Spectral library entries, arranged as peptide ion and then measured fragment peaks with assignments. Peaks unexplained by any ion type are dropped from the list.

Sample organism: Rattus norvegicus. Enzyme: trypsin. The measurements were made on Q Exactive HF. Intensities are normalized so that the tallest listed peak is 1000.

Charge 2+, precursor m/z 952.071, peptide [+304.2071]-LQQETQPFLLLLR
(120.081,50) (F immonium)
(175.119,84) (y(1))
(305.215,78) (whole tag)
(390.304,55) (a(1))
(418.299,130) (b(1))
(546.359,67) (b(2))
(674.416,35) (b(3))
(803.458,62) (b(4))
(871.576,102) (y(7))
(904.506,36) (b(5))
(999.635,38) (y(8))
(1032.565,134) (b(6))
(1100.684,98) (y(9))
(1229.728,64) (y(10))
(1276.689,30) (b(8))
(1357.786,92) (y(11))
(1468.820,38) (y(12)-NH3)
(1485.843,154) (y(12))
(1903.136,1000) (p)
ID confidence: 0.99

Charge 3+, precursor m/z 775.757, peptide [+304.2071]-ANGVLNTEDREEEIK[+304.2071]
(305.214,23) (whole tag)
(376.251,34) (b(1))
(451.320,52) (y(1))
(490.294,18) (b(2))
(547.316,19) (b(3))
(564.404,27) (y(2))
(646.384,44) (b(4))
(693.447,19) (y(3))
(759.468,35) (b(5))
(873.510,19) (b(6))
(1107.633,77) (y(6))
(1218.629,30) (b(9))
(1222.659,39) (y(7))
(1632.813,24) (b(12))
(1679.875,36) (y(11))
(1761.857,55) (b(13))
(1835.968,17) (y(13))
(1874.941,33) (b(14))
(1950.006,36) (y(14))
(2325.253,1000) (p)
ID confidence: 0.99

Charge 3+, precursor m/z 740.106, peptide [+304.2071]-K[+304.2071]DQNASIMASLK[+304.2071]
(305.214,123) (whole tag)
(451.320,483) (y(1))
(564.404,199) (y(2))
(651.436,433) (y(3))
(722.473,453) (y(4))
(852.543,244) (b(2))
(853.513,484) (y(5))
(966.598,134) (y(6))
(980.599,91) (b(3))
(1053.630,181) (y(7))
(1094.644,255) (b(4))
(1137.687,176) (a(5))
(1165.682,420) (b(5))
(1224.719,140) (a(6))
(1234.703,336) (b(6)-H2O)
(1252.714,1000) (b(6))
(1337.805,204) (a(7))
(1347.787,327) (b(7)-H2O)
(1365.798,550) (b(7))
(1479.817,371) (b(8)-NH3)
(1496.839,486) (b(8))
(1567.875,308) (b(9))
(1636.897,183) (b(10)-H2O)
(1654.907,156) (b(10))
ID confidence: 0.99